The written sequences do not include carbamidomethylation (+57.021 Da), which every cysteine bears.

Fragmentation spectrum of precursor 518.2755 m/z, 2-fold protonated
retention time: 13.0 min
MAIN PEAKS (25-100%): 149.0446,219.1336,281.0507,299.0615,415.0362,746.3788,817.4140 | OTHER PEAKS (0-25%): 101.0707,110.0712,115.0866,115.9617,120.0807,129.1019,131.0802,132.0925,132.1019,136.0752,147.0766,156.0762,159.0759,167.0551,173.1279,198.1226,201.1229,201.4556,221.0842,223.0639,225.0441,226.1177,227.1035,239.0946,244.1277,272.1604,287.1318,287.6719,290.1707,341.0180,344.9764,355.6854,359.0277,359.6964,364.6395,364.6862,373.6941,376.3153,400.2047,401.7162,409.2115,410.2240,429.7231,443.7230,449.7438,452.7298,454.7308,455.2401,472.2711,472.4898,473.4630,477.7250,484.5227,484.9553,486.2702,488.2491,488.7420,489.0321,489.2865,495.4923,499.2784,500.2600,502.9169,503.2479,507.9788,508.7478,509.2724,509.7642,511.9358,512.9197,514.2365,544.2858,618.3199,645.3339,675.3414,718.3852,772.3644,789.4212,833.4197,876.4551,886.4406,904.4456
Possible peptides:
#1 TSRTTAGAASL, probability 99%
Mods: none
Monoisotopic mass: 1034.5356 Da
Precursor error: +0.8 ppm
Explained intensity: 40%
Bonds covered: 5 of 10
Protein match: Protein Flattop (CFAP126, Q5VTH2)
Organism: Homo sapiens
Observed mass: 1034.536 Da
Marked peaks:
132.1019 → y1
201.1229 → y2-H2O
219.1336 → y2
272.1604 → y3-H2O
290.1707 → y3
364.6862 → b8-H2O++
373.6941 → b8++
400.2047 → b9-H2O++
409.2115 → b9++
443.7230 → b10-H2O++
452.7298 → b10++
509.2724 → p-H2O++
509.7642 → p-NH3++
618.3199 → b6
675.3414 → b7
718.3852 → a8
746.3788 → b8
789.4212 → a9
817.4140 → b9
876.4551 → a10
886.4406 → b10-H2O
904.4456 → b10

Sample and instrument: Sample organism: Homo sapiens. Sample conditions: material: sperm; extract: acid-extracted protamines, gel bands of protamine 1 and 2. Protease for the digest: chymotrypsin. The mass spectrometer was Orbitrap Fusion Lumos.